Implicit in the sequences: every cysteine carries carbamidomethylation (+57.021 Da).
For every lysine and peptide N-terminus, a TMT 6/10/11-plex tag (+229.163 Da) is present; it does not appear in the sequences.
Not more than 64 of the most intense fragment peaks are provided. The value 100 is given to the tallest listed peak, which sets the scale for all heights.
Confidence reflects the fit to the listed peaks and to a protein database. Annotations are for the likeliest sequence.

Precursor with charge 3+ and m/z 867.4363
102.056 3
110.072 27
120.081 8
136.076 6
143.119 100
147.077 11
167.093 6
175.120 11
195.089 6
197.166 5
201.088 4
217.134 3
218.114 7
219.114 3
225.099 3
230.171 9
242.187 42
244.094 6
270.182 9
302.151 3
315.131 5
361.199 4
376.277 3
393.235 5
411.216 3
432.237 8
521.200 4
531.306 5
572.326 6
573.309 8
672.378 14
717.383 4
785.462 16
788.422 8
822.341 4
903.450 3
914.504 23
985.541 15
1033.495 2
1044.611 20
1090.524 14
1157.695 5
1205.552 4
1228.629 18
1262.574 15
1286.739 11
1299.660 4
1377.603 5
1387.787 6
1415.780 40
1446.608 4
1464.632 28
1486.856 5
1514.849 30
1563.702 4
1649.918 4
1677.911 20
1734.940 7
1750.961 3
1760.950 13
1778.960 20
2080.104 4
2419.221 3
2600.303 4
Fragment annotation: y4 at 521.200; y7 +PFG at 822.341; b4 at 572.326; b6 +KD at 1044.611; b7 +I at 1157.695; b8 +E at 1286.739; b9 +E at 1415.780; b10 +V at 1514.849; b11 +Y at 1677.911; b12 +T at 1778.960; b15 +PFG at 2080.104; b18 +HSD at 2419.221; b12-H2O at 1760.950; a9 at 1387.787; a10 at 1486.856; a11 at 1649.918; a12 at 1750.961; precursor at 2600.303; int PFG at 302.151; Imm-E at 102.056; Imm-H at 110.072; Imm-F at 120.081; Imm-Y at 136.076; intact tag at 230.171
Call: GVADKDIEEVYTPFGHSDY [99%]
PTMs: only the fixed ones
Precursor mass error: +0.9 ppm
Share of listed intensity explained: 37%
Measured neutral mass: 2599.287 Da

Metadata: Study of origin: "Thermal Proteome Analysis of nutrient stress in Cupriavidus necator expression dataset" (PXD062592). Species sampled: Cupriavidus necator H16. Sample details: strain: H16; material: cells. The digesting enzyme was trypsin. Note that the instrument was Q Exactive. Charge deconvolution was applied to those fragments whose charge was readable.